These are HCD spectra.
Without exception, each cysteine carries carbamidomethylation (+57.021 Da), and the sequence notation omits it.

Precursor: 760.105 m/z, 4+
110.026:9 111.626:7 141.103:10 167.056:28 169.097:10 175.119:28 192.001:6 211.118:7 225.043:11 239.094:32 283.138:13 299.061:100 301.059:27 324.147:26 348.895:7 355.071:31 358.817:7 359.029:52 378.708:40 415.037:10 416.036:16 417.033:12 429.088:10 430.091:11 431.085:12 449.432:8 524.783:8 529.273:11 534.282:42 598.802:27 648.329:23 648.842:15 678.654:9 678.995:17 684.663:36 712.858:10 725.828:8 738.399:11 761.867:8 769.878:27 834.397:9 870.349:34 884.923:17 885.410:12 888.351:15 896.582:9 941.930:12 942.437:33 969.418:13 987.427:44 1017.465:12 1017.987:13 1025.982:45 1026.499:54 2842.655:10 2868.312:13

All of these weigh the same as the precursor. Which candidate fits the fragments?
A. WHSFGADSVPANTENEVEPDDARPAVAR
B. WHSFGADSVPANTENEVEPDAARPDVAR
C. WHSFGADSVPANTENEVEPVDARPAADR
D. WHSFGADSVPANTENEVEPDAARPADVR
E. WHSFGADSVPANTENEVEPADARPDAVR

C fits best.

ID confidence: 0.99
Annotated peaks:
175.119	y1
283.138	int(PAN)
324.147	b2
378.708	y7 2+
529.273	y5
534.282	y10 2+
598.802	y11 2+
648.329	y12 2+
712.858	y13 2+
738.399	y7-H2O
769.878	y14 2+
834.397	y15 2+
870.349	b8-H2O
884.923	y16 2+
888.351	b8
941.930	y17 2+
969.418	b9-H2O
987.427	b9
1017.465	y19-NH3 2+
1025.982	y19 2+